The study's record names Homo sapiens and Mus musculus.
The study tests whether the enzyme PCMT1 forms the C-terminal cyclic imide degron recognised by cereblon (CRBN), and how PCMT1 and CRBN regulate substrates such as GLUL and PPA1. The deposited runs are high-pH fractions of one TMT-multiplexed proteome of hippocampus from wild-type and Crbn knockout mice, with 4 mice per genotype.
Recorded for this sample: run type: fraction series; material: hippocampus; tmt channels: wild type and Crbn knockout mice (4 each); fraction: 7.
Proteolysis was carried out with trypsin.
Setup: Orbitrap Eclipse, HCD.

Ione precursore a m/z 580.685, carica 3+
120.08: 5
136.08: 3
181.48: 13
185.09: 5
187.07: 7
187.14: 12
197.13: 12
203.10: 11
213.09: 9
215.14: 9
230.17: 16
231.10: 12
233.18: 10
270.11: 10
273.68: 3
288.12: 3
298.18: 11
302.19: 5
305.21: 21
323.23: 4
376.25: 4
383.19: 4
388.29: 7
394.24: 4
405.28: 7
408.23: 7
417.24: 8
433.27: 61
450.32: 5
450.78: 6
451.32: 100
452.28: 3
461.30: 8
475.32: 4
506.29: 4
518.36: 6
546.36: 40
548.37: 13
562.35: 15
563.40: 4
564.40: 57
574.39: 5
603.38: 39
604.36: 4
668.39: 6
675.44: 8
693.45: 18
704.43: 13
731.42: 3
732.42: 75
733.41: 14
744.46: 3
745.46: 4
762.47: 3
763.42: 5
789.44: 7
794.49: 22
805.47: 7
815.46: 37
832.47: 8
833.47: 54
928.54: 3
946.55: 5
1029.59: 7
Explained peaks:
  451.32 y1 +K[+304.2071]
  564.40 y2 +L
  693.45 y3 +E
  794.49 y4 +T
  433.27 b1 +[+304.2071]-Q
  546.36 b2 +L
  603.38 b3 +G
  732.42 b4 +E
  833.47 b5 +T
  946.55 b6 +L
  675.44 y3-H2O
  815.46 b5-H2O
  928.54 b6-H2O
  1029.59 b7-H2O
  405.28 a1
  518.36 a2
  704.43 a4
  805.47 a5
  187.07 internal GE
  187.14 internal TL-CO
  197.13 internal TL-H2O
  203.10 internal ET-CO
  213.09 internal ET-H2O
  215.14 internal TL
  231.10 internal ET
  270.11 internal GET-H2O
  288.12 internal GET
  305.21 tag ion
Match: [+304.2071]-QLGETLTELK[+304.2071]
Match probability: 99%
Molecular formula: C65[13C]14H136N14[15N]4O24; Bonds covered: 9 of 9; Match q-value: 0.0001; Stretches of unproven order: none